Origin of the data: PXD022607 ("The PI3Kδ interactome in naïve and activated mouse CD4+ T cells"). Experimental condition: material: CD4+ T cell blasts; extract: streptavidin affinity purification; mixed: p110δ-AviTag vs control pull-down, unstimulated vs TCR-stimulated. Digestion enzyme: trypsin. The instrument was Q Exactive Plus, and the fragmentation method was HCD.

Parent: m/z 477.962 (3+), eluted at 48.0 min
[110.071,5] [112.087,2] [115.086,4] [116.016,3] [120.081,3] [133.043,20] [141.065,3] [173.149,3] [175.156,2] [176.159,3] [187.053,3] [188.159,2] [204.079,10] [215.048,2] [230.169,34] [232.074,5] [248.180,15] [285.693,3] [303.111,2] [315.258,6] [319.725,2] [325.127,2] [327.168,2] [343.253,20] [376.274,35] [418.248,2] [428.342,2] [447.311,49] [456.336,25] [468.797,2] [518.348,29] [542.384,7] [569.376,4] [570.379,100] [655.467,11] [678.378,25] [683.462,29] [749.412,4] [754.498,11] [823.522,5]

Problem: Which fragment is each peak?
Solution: [(133.04, "Imm-C(cam)"), (204.08, "int(AC(cam)-CO)"), (230.17, "tag ion"), (232.07, "int(AC(cam))"), (303.11, "int(AC(cam)A)"), (315.26, "a1+"), (343.25, "b1+"), (376.27, "y1+"), (428.34, "a2+"), (447.31, "y2+"), (456.34, "b2+"), (518.35, "y3+"), (542.38, "a3+"), (570.38, "b3+"), (655.47, "a4+"), (678.38, "y4+"), (683.46, "b4+"), (749.41, "y5+"), (754.50, "b5+")]

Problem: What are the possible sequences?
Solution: (tmt)-LLNIAC(cam)AAK(tmt)
Confidence in the match: near certain, 99%
Lower-ranked matches: none

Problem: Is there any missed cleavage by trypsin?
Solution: None present.

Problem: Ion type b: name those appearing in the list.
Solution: b1, b2, b3, b4 and b5.